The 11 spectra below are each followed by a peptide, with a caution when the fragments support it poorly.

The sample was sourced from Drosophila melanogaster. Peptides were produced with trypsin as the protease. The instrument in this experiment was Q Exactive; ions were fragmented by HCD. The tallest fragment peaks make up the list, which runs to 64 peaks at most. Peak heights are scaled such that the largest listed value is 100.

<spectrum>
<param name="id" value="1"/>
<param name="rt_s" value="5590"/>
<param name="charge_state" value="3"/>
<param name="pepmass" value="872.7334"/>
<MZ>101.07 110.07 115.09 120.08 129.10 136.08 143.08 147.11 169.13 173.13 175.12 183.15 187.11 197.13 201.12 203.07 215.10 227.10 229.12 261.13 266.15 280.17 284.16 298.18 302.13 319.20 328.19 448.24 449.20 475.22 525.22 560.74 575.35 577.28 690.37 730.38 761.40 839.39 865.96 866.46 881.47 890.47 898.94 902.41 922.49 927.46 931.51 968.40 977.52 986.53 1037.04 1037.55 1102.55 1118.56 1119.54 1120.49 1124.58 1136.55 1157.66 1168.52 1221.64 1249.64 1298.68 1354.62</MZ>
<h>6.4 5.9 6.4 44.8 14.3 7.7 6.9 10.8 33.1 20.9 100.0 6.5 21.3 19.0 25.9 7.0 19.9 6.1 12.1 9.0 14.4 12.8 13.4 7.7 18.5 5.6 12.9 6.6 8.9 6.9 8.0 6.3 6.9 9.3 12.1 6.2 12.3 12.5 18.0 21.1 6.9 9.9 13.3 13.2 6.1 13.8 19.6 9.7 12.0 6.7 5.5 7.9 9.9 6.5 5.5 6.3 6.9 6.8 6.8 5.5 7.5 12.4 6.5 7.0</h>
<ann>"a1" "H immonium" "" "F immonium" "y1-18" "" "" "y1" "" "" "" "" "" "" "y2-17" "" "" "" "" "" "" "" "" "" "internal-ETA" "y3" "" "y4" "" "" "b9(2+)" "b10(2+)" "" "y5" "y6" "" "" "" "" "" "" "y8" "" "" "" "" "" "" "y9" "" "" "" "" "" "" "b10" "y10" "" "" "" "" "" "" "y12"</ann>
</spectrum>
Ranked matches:
#1 QSHDM(+15.99)SSLFAAADDFSSLLEETAK (prob. 90%)
Theoretical neutral mass: 2615.1697 Da; Mass error: +3.3 ppm; Cleavages seen: 11 of 23; Precursor neutral mass: 2615.178 Da

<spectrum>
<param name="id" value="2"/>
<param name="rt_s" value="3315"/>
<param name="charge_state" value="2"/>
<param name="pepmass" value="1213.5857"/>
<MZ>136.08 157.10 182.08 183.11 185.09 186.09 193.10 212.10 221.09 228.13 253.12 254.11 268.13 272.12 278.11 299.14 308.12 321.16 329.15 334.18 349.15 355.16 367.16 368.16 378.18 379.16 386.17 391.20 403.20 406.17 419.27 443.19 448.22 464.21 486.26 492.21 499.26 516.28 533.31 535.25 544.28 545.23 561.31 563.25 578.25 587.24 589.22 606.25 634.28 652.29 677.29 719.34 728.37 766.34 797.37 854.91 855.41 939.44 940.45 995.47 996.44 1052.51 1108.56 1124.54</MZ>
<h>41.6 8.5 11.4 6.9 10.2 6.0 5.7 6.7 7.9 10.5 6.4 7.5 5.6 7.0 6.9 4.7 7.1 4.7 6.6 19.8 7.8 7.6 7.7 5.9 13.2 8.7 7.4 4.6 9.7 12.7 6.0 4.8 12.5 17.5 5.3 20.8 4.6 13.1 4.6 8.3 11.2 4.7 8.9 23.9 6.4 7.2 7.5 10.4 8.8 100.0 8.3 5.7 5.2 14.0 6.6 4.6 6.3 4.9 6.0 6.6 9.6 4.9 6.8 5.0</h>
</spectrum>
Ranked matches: none found
Precursor neutral mass: 2425.157 Da

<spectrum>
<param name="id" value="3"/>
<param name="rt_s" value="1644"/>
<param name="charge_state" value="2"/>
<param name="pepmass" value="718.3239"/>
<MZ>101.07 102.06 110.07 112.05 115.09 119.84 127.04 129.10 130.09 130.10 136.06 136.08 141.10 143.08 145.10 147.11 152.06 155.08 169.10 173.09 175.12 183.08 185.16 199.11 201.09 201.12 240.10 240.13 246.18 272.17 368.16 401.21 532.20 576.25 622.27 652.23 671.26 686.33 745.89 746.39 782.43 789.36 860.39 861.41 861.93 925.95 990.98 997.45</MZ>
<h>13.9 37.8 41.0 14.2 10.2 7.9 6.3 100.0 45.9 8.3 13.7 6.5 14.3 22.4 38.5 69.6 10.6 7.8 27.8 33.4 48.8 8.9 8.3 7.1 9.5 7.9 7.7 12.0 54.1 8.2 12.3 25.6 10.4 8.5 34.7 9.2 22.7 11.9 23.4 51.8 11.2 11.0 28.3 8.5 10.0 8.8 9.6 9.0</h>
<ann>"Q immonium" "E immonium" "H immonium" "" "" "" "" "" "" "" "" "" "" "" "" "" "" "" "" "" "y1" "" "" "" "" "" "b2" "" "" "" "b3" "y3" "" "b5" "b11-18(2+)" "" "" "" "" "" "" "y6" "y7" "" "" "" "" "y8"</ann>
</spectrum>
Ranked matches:
#1 (-17.03)-QQQAHAQMEPER (prob. 80%)
Precursor neutral mass: 1434.633 Da

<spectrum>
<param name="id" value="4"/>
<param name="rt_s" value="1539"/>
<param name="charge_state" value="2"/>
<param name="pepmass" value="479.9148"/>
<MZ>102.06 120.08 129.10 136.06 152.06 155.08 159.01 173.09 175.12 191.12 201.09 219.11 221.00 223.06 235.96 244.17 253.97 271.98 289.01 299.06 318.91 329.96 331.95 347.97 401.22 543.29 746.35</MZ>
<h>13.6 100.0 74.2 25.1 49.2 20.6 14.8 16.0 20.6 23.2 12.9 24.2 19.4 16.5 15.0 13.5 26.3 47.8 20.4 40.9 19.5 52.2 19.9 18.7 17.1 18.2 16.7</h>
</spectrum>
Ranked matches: no confident match
Precursor neutral mass: 957.815 Da

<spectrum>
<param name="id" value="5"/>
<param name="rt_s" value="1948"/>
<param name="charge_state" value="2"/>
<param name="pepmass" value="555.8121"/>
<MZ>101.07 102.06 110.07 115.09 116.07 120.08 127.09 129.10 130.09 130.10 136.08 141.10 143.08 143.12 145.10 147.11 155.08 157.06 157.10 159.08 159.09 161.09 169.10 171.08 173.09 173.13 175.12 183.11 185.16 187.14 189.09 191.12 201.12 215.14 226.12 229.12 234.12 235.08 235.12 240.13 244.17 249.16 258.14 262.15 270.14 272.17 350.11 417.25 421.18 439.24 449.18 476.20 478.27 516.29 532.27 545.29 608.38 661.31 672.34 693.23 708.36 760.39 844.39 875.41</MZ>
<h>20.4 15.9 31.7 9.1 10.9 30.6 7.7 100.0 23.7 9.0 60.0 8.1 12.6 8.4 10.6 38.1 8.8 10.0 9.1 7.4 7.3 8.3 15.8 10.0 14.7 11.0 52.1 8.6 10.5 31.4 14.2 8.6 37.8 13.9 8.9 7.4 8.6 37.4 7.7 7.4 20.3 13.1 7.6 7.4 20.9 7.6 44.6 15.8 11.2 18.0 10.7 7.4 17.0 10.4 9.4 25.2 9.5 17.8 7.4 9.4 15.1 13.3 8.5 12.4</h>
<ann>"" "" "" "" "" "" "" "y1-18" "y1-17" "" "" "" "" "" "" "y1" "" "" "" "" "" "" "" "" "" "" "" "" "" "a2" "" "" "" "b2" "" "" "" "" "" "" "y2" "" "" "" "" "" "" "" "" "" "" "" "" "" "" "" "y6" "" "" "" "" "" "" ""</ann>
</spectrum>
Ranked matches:
#1 TLNSSPPAVPK (prob. 55%)
Precursor neutral mass: 1109.610 Da

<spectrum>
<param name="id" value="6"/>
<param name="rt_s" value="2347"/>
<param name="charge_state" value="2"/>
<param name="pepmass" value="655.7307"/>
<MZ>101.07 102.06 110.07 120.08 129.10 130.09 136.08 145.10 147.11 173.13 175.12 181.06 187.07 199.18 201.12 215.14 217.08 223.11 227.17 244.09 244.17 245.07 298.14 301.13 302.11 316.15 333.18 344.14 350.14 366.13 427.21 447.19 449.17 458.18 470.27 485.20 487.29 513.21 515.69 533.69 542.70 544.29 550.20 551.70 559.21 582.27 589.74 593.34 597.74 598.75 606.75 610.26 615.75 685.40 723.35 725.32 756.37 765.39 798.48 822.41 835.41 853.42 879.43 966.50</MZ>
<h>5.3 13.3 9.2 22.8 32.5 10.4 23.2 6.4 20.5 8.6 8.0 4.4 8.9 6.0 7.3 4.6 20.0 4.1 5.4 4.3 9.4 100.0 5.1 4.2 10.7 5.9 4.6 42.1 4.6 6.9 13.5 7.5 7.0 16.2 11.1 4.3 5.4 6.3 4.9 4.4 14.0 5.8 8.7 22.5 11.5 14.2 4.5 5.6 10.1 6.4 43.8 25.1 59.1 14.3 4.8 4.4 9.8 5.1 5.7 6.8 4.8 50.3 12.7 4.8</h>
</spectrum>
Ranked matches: no peptide assigned
Precursor neutral mass: 1309.447 Da

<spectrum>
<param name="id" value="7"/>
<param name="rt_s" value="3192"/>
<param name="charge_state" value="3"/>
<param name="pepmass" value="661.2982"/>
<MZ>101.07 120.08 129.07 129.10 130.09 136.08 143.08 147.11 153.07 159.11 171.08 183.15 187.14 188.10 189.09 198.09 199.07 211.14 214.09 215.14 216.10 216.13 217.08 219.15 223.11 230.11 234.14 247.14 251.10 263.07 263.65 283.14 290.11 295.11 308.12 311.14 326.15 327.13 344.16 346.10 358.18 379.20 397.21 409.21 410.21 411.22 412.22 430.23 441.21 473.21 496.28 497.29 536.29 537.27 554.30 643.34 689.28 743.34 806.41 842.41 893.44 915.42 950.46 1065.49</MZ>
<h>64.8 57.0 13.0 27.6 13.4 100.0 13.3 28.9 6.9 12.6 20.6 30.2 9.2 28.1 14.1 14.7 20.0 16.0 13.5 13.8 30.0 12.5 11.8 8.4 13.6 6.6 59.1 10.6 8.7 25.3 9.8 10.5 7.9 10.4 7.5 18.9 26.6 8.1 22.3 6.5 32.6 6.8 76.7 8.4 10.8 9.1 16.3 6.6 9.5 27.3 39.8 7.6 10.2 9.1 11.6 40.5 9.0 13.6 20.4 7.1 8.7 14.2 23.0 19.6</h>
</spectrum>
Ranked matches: none found
Precursor neutral mass: 1980.873 Da

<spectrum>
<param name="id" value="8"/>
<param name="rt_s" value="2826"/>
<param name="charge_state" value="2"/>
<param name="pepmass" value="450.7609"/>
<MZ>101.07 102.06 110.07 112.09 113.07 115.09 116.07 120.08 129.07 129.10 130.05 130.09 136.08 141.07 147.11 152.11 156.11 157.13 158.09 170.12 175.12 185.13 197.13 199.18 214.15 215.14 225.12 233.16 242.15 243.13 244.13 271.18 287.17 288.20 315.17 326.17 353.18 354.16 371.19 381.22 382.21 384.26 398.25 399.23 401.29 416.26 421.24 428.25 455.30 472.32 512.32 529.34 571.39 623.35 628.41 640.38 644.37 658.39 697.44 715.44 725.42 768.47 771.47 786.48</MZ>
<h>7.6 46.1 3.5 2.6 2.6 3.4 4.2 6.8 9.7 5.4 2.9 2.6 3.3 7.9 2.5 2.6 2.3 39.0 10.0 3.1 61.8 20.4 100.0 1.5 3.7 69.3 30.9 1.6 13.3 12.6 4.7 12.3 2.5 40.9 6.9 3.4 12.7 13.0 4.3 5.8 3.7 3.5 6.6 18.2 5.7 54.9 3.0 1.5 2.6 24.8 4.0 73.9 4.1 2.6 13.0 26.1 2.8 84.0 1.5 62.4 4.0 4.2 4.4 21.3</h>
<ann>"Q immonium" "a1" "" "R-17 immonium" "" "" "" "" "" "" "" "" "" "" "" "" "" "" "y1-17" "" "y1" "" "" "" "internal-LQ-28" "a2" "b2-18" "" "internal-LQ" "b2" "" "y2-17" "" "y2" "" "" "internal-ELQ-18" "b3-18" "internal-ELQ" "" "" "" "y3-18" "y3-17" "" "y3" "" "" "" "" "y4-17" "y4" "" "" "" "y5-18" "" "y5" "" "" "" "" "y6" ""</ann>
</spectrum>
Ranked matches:
#1 ELELQIR (prob. 98%)
Theoretical neutral mass: 899.5076 Da; Mass error: -0.4 ppm; Cleavages seen: 6 of 6; Precursor neutral mass: 899.507 Da

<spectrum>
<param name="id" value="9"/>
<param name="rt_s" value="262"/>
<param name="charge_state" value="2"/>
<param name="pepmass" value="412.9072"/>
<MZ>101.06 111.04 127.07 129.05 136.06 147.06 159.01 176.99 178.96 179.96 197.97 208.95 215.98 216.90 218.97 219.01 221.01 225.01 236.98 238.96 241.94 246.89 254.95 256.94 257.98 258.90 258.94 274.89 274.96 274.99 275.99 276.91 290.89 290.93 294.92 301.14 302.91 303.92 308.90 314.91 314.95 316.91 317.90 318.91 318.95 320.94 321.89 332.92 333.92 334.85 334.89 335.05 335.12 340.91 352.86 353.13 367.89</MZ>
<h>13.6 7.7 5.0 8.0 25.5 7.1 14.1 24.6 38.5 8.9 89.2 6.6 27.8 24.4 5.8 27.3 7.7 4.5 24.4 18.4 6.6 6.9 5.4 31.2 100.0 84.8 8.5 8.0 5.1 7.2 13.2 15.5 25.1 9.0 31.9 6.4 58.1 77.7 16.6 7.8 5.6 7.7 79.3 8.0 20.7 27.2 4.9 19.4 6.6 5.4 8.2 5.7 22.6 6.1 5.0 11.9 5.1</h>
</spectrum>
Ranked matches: unidentified
Precursor neutral mass: 823.800 Da

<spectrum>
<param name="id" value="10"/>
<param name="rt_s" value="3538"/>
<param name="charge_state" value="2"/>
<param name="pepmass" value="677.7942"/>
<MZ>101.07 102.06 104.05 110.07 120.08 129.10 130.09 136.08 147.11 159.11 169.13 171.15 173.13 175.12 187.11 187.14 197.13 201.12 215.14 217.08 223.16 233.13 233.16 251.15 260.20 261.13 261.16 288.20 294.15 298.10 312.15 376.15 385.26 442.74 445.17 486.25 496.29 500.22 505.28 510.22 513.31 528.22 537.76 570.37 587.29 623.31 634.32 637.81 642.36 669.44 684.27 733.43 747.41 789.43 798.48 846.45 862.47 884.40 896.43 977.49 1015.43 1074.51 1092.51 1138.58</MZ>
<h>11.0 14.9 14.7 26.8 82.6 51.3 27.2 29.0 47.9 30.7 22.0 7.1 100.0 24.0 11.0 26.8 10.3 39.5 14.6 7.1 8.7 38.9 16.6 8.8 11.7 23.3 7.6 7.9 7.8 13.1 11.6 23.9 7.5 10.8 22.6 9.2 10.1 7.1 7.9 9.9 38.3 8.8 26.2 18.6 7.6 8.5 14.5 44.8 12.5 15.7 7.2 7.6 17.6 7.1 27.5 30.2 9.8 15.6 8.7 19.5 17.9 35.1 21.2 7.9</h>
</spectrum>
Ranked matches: unidentified
Precursor neutral mass: 1353.574 Da

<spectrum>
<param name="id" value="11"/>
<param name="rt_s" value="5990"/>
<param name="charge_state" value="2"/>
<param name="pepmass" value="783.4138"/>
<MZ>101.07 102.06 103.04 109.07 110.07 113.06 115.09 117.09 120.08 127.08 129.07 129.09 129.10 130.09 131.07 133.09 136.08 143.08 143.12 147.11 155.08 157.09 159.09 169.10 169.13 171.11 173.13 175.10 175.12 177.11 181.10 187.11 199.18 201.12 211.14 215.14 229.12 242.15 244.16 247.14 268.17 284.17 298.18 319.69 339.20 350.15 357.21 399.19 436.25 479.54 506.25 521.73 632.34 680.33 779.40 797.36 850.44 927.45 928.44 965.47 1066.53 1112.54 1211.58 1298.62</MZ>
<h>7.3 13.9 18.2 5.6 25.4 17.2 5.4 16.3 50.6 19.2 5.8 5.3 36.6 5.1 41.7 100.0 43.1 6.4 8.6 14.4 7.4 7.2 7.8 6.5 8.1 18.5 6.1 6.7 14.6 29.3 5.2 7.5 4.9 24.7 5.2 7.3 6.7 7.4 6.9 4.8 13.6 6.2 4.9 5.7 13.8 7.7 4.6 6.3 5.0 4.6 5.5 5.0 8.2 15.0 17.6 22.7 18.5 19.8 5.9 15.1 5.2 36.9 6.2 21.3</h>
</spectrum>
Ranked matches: unassigned
Precursor neutral mass: 1564.813 Da